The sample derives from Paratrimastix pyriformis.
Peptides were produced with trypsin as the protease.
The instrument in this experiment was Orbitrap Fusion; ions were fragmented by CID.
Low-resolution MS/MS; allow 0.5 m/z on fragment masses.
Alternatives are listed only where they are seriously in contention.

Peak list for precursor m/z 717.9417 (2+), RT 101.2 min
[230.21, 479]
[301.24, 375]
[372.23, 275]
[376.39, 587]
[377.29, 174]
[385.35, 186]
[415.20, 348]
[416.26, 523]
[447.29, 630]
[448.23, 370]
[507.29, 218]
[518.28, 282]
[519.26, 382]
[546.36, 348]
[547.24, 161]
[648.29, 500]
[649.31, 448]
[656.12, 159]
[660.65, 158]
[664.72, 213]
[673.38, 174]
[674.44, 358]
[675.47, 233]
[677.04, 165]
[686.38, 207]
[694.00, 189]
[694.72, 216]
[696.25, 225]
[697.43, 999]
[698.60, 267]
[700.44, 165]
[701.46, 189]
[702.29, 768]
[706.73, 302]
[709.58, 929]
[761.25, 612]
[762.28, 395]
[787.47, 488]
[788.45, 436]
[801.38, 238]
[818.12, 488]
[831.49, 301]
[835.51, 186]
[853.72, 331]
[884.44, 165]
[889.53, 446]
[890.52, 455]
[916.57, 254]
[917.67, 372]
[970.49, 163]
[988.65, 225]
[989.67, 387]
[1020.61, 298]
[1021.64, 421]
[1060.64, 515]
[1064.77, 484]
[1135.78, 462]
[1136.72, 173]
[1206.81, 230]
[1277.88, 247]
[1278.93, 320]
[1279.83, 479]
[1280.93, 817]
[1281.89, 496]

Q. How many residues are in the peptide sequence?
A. It contains 9 residues.

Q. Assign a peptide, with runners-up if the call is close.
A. [TMT6plex]-AAFELQVAK[TMT6plex]
Conf.: 0.99

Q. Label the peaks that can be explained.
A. y2 +AK[TMT6plex] = 447.29 | y3 +V = 546.36 | y4 +Q = 674.44 | y5 +L = 787.47 | y6 +E = 916.57 | b1 +[TMT6plex]-A = 301.24 | b2 +A = 372.23 | b3 +F = 519.26 | b4 +E = 648.29 | b5 +L = 761.25 | b6 +Q = 889.53 | b7 +V = 988.65 | b7-H2O = 970.49 | y3 iso1 = 547.24

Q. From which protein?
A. phenylalanine--tRNA ligase (PAPYR_881, A0ABQ8UT16), residues 593 to 601.